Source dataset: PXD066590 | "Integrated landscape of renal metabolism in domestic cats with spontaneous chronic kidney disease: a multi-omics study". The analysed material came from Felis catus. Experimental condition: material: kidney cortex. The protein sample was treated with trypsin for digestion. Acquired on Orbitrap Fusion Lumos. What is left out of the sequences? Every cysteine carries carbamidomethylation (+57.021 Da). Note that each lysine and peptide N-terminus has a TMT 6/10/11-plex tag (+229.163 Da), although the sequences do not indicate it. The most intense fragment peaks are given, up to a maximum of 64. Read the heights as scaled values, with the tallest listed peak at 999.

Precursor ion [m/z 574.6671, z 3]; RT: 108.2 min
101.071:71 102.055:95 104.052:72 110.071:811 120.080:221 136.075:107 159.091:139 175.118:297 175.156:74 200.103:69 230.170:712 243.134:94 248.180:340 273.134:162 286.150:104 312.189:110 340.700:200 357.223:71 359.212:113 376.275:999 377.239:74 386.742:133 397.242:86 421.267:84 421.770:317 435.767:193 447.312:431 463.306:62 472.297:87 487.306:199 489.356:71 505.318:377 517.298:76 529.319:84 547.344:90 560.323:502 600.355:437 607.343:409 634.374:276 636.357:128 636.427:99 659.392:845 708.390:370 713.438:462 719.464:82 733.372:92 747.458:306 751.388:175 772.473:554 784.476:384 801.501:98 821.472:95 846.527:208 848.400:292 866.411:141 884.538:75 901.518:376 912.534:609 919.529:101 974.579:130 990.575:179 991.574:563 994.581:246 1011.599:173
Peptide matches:
1. TASAVIELTCAK (confident)
Elemental formula: C69[13C]8H134N16[15N]2O23S; Error: -0.3 ppm; Matched intensity: 34%; Cleavages seen: 8 of 11; Protein: Insulin like growth factor 2 receptor (IGF2R, A0ABI7ZK70); Position in protein: 2091-2102; Taxon: Felis catus; Observed mass: 1720.979 Da
Fragment ions:
101.071 71 ?
102.055 95 imm E
104.052 72 ?
110.071 811 ?
120.080 221 ?
136.075 107 ?
159.091 139 ?
175.118 297 ?
175.156 74 ?
200.103 69 ?
230.170 712 intact tag
243.134 94 ?
248.180 340 ?
273.134 162 ?
286.150 104 ?
312.189 110 ?
340.700 200 ?
357.223 71 ?
359.212 113 ?
376.275 999 y1+
377.239 74 ?
386.742 133 ?
397.242 86 ?
421.267 84 ?
421.770 317 ?
435.767 193 ?
447.312 431 y2+
463.306 62 ?
472.297 87 ?
487.306 199 ?
489.356 71 ?
505.318 377 ?
517.298 76 ?
529.319 84 ?
547.344 90 ?
560.323 502 b4+
600.355 437 ?
607.343 409 y3+
634.374 276 ?
636.357 128 ?
636.427 99 ?
659.392 845 b5+
708.390 370 y4+
713.438 462 ?
719.464 82 ?
733.372 92 ?
747.458 306 ?
751.388 175 ?
772.473 554 b6+
784.476 384 ?
801.501 98 ?
821.472 95 y5+
846.527 208 ?
848.400 292 ?
866.411 141 ?
884.538 75 ?
901.518 376 b7+
912.534 609 ?
919.529 101 ?
974.579 130 ?
990.575 179 ?
991.574 563 ?
994.581 246 ?
1011.599 173 ?